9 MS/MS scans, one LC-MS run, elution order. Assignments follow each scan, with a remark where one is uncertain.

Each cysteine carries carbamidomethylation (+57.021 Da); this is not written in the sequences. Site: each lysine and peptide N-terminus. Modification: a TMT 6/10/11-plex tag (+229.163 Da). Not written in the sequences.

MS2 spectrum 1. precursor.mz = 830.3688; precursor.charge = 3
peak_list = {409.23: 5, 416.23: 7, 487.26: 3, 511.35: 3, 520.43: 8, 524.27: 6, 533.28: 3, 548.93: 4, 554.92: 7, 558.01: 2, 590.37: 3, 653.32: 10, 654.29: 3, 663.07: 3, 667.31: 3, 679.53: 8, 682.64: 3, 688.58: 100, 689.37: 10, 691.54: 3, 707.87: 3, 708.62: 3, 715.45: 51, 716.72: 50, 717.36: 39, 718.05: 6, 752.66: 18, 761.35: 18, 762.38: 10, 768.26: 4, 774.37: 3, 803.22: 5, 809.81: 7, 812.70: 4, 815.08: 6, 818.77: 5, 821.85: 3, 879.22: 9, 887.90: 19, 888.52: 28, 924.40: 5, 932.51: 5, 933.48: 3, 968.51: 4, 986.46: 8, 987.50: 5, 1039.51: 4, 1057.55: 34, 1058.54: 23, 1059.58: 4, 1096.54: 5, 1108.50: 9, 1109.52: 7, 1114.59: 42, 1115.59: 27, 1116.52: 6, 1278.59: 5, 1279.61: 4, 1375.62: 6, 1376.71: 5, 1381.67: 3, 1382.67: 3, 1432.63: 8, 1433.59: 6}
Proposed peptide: GEP[+15.9949]GEP[+15.9949]GTAGPP[+15.9949]GPSVGDEDSM[+15.9949]R, 70%; or something unlisted, 30%
Peaks accounted for: y3 (409.23) | y4 (524.27) | y5 (653.32) | y6 (768.26) | y8 (924.40) | y10 (1108.50) | y10^2+ (554.92) | y12 (1278.59) | y13 (1375.62) | y13^2+ (688.58) | y14 (1432.63) | y14^2+ (716.72) | y15^2+ (752.66) | y18^2+ (887.90) | b2 (416.23) | b5 (715.45) | b8 (986.46) | b9 (1057.55) | b10 (1114.59) | b13 (1381.67) | b13^2+ (691.54) | y13-18^2+ (679.53) | b3-18 (511.35) | b8-18 (968.51) | b9-18 (1039.51) | b10-18 (1096.54) | b15-18^2+ (774.37) | y18-18^2+ or y18-17^2+ (879.22) | y5 iso1 (654.29) | b8 iso1 (987.50) | b9 iso1 (1058.54) | y10 iso1 (1109.52) | b10 iso1 (1115.59) | y12 iso1 (1279.61) | y13 iso1 (1376.71) | b13 iso1 (1382.67) | y14 iso1 (1433.59)

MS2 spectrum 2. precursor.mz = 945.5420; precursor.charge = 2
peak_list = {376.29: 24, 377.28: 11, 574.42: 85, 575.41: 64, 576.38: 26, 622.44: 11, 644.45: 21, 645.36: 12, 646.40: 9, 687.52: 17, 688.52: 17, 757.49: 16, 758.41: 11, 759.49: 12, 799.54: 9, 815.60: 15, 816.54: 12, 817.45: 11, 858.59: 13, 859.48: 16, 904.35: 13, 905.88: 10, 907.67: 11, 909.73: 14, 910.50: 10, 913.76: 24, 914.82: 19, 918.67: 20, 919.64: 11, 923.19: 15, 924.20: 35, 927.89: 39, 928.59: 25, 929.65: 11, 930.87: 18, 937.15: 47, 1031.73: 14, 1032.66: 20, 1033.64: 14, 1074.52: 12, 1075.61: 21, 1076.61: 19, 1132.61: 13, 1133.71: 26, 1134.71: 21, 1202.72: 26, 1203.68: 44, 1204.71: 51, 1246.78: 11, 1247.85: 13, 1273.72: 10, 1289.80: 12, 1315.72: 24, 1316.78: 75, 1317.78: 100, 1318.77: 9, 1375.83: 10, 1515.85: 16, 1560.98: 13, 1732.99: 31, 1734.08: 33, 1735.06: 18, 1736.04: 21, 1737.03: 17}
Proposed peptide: TGQQLTSEQLPTK as its M+1 isotope, 95%
Share of listed intensity explained: 22% | Protein: ABI family member 3 binding protein (Abi3bp, A0A338P6S8) | Location: 1586-1598
Peaks accounted for: y1 (376.29) | y3 (574.42) | y4 (687.52) | y5 (815.60) | y7 (1031.73) | y8 (1132.61) | b4 (644.45) | b5 (757.49) | b6 (858.59) | b8 (1074.52) | b9 (1202.72) | b10 (1315.72) | b7-17 (928.59) | b7-17 iso1 (929.65)

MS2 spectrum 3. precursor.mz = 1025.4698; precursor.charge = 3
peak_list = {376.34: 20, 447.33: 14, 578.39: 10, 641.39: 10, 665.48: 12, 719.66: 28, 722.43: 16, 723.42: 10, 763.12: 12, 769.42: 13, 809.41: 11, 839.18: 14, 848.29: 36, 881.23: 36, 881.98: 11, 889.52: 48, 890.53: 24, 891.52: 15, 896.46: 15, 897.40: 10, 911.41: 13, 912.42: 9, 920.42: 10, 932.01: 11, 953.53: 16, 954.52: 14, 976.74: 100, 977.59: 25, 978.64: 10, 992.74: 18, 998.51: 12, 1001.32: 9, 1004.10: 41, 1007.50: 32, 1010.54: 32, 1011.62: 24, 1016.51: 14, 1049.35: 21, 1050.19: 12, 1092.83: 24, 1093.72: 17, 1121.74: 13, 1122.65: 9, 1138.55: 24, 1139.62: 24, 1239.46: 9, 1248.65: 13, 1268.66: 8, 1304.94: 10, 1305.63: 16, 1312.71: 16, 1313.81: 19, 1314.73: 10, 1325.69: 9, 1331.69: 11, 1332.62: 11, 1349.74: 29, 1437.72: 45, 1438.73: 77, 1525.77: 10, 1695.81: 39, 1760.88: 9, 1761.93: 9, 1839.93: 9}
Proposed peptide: SEN[+0.9840]ESLSPEESENVTGEESSGSMAK as its M+1 isotope, 55%; or SENESLSPEESEN[+0.9840]VTGEESSGSMAK as its M+1 isotope, 35%
Protein: Actin-histidine N-methyltransferase (Setd3, Q91WC0) | Location: 565-589
Peaks accounted for (best match): y1 (376.34) | y2 (447.33) | y3 (578.39) | y4 (665.48) | y5 (722.43) | y6 (809.41) | y7 (896.46) | y11 (1312.71) | y13 (1525.77) | y18^2+ (1049.35) | y19^2+ (1092.83) | b10 (1332.62) | b14^2+ (881.23) | b15^2+ (932.01) | b24^2+ (1349.74) | y7 iso1 (897.40)

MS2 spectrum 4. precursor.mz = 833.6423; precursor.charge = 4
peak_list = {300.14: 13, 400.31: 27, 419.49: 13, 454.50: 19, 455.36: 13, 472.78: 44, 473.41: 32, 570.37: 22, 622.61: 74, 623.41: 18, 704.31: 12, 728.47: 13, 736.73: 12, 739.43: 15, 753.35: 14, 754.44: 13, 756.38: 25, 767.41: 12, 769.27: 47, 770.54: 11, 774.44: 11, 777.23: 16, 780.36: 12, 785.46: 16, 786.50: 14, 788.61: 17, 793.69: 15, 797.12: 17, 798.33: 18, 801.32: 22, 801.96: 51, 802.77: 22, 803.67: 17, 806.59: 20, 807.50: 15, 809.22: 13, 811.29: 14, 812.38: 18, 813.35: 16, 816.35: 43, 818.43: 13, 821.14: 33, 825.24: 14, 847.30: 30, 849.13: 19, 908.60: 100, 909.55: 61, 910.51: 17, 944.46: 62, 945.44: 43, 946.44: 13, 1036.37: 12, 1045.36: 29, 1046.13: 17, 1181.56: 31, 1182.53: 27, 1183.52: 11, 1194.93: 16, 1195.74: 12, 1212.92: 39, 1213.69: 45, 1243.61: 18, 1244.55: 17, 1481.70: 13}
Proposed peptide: GLP[+15.9949]GPP[+15.9949]GAP[+15.9949]GPQGFQGPP[+15.9949]GEP[+15.9949]GEP[+15.9949]GGSGPM[+15.9949]GPR, 35%; or something unlisted, 65%
Peaks accounted for: y8 (774.44) | y10 (944.46) | y10^2+ (472.78) | y13 (1243.61) | y13^2+ (622.61) | y18^2+ (849.13) | y25^2+ (1212.92) | b2 (400.31) | b4 (570.37) | b6 (780.36) | b8 (908.60) | b16^2+ (847.30) | b20^2+ (1045.36) | b23^2+ (1194.93) | y8-18 (756.38) | b8 iso1 (909.55) | y10 iso1 (945.44) | y13 iso1 (1244.55)

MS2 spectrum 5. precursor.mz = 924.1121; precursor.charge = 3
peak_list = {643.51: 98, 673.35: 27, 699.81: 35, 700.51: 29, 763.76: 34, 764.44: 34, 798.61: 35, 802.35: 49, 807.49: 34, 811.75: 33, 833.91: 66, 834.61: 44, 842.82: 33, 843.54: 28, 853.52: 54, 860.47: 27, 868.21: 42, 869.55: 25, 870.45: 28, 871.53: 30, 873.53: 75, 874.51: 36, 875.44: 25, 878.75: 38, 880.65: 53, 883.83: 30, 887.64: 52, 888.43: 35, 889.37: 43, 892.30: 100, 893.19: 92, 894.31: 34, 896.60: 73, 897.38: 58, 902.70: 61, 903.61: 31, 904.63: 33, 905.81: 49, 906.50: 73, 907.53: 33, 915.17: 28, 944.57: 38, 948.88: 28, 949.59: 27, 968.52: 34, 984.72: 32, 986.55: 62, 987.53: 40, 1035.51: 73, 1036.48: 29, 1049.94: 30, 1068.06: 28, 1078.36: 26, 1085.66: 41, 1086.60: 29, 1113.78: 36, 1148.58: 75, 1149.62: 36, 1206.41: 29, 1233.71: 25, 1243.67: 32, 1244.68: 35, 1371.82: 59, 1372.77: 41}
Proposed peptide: ECEEEEIHIQSAVLAEEGQSPR as its M+1 isotope, 99%
Share of listed intensity explained: 42% | Protein: Utrophin (Utrn, E9Q6R7) | Location: 276-297
Peaks accounted for: y6 (673.35) | y7 (802.35) | y8 (873.53) | y9 (986.55) | y10 (1085.66) | y12 (1243.67) | y13 (1371.82) | y15^2+ (811.75) | y16^2+ (868.21) | b5 (906.50) | b6 (1035.51) | b7 (1148.58) | b8^2+ (643.51) | b11^2+ (807.49) | b14^2+ (948.88) | b15^2+ (984.72) | b17^2+ (1113.78) | y21^2+ or b19^2+ (1206.41) | y8 iso1 (874.51) | b5 iso1 (907.53) | y9 iso1 (987.53) | b6 iso1 (1036.48) | y10 iso1 (1086.60) | b7 iso1 (1149.62) | y13 iso1 (1372.77)

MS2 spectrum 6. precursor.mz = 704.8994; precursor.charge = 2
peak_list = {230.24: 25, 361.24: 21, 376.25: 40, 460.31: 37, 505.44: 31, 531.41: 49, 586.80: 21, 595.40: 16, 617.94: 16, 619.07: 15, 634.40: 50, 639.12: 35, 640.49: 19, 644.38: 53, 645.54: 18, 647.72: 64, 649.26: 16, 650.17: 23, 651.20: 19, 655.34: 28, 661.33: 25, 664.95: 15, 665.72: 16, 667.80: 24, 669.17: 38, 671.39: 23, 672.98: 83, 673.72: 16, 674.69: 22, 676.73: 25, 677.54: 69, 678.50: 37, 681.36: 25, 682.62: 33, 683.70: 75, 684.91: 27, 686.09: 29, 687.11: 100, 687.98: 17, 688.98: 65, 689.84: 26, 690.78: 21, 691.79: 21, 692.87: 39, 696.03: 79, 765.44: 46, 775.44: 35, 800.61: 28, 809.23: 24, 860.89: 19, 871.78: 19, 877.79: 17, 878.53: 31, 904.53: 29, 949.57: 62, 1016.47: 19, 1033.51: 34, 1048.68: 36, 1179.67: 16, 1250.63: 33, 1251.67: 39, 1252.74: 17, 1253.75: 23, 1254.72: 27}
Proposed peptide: MVALMQ[+0.9840]EK, 99%
Share of listed intensity explained: 32%
Peaks accounted for: y1 (376.25) | y2 (505.44) | y3 (634.40) | y4 (765.44) | y5 (878.53) | y6 (949.57) | y7 (1048.68) | b1 (361.24) | b2 (460.31) | b3 (531.41) | b4 (644.38) | b5 (775.44) | b6 (904.53) | b7 (1033.51) | b7-17 (1016.47) | precursor-18^2+ (696.03) | b4 iso1 (645.54)

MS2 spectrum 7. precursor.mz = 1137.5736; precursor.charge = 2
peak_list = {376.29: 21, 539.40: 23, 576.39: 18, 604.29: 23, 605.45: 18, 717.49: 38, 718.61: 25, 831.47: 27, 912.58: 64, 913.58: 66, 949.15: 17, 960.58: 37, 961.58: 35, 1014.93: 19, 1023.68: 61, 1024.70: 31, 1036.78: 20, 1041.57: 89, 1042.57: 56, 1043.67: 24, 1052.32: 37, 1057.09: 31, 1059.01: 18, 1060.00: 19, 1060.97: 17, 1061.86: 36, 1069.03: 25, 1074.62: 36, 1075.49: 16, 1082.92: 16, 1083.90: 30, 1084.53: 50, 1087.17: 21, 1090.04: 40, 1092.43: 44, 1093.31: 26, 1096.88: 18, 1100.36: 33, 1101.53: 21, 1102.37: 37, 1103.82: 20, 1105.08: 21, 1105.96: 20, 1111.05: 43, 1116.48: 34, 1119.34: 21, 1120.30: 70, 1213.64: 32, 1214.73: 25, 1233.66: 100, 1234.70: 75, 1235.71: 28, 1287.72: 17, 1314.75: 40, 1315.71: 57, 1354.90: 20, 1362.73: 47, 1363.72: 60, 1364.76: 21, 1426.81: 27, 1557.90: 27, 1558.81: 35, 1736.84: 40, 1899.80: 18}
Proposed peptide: TCLLNETGDEPFQ[+0.9840]YK, 95%
Share of listed intensity explained: 35%
Peaks accounted for: y1 (376.29) | y2 (539.40) | y5 (912.58) | y6 (1041.57) | y8 (1213.64) | y9 (1314.75) | y11 (1557.90) | b3 (604.29) | b4 (717.49) | b5 (831.47) | b6 (960.58) | b9 (1233.66) | b10 (1362.73) | y10-17 (1426.81) | a3 (576.39) | y6 iso1 (1042.57) | y8 iso1 (1214.73) | b9 iso1 (1234.70)

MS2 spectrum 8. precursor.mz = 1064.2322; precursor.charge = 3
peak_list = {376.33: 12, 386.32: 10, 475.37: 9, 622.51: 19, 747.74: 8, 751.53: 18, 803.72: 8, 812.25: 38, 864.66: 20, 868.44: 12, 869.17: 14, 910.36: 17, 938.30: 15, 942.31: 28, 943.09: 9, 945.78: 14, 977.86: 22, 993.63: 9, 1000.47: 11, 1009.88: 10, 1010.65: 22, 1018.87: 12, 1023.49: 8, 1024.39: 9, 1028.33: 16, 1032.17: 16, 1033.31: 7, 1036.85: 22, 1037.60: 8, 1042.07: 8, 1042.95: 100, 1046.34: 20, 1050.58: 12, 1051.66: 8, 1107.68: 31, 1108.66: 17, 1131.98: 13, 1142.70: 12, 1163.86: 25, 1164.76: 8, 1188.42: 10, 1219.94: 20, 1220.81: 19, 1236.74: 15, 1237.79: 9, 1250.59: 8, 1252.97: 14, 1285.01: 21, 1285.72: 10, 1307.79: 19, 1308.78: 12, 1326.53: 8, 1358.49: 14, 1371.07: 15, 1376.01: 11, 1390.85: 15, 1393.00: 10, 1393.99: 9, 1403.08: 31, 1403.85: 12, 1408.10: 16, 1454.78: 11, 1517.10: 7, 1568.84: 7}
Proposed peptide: RPPPSSVNTGGITEIM[+15.9949]AEGGELEFVK as its M+1 isotope, 65%; or RPPPSSVN[+0.9840]TGGITEIM[+15.9949]AEGGELEFVK, 35%
A deamidated peptide is hard to tell from a heavier isotope of the unmodified one.
Protein: RNA N(6)-adenosine-methyltransferase METTL16 (Mettl16, Q9CQG2) | Location: 204-229
Peaks accounted for (best match): y1 (376.33) | y2 (475.37) | y3 (622.51) | y4 (751.53) | y5 (864.66) | y6 (993.63) | y7 (1050.58) | y8 (1107.68) | y9 (1236.74) | y10 (1307.79) | y11 (1454.78) | y25^2+ (1403.08) | b1 (386.32) | b13^2+ (747.74) | b14^2+ (812.25) | b15^2+ (868.44) | b16^2+ (942.31) | b17^2+ (977.86) | b18^2+ (1042.07) | b21^2+ (1163.86) | b23^2+ (1285.01) | b24^2+ (1358.49) | b25^2+ (1408.10) | y7 iso1 (1051.66) | y8 iso1 (1108.66) | y9 iso1 (1237.79) | y10 iso1 (1308.78)

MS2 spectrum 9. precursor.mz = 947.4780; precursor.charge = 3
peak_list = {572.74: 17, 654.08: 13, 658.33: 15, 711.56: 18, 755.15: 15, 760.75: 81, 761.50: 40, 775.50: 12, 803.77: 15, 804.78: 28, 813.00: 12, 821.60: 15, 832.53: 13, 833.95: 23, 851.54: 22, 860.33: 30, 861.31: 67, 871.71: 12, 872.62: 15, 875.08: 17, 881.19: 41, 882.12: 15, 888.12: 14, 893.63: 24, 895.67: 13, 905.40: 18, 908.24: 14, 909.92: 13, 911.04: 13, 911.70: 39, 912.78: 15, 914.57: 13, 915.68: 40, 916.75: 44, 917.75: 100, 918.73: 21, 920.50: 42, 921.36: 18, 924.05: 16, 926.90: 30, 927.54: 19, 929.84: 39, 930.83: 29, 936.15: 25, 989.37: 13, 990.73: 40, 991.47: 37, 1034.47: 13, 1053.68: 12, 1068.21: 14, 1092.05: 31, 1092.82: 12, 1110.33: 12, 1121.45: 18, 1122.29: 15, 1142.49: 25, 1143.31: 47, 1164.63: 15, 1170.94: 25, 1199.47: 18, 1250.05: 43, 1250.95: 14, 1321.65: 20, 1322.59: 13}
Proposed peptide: STGKPTLYN[+0.9840]VSLIM[+15.9949]SDTGGTCY, 90%
Share of listed intensity explained: 30% | Protein: Immunoglobulin heavy constant mu (Ighm, P01872) | Location: 433-454
Peaks accounted for: y6 (658.33) | y8 (860.33) | b4 (832.53) | b5 (929.84) | b8^2+ (654.08) | b9^2+ (711.56) | b11^2+ (804.78) | b12^2+ (861.31) | b13^2+ (917.75) | b14^2+ (991.47) | b16^2+ (1092.05) | b20^2+ (1250.05) | y9-18 (989.37) | b5 iso1 (930.83)

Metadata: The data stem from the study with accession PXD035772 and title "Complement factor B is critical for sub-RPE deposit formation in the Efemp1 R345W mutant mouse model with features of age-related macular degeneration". The sample was obtained from Mus musculus. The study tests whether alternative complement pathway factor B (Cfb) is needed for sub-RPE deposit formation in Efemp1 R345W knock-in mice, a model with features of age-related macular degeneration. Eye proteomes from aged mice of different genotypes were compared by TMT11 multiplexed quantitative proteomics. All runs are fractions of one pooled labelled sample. The peptides come from proteins digested with trypsin. Mass spectrometer: Orbitrap Fusion Lumos. Fragmentation method: CID. The fragment scans are low resolution (about ±0.5 m/z).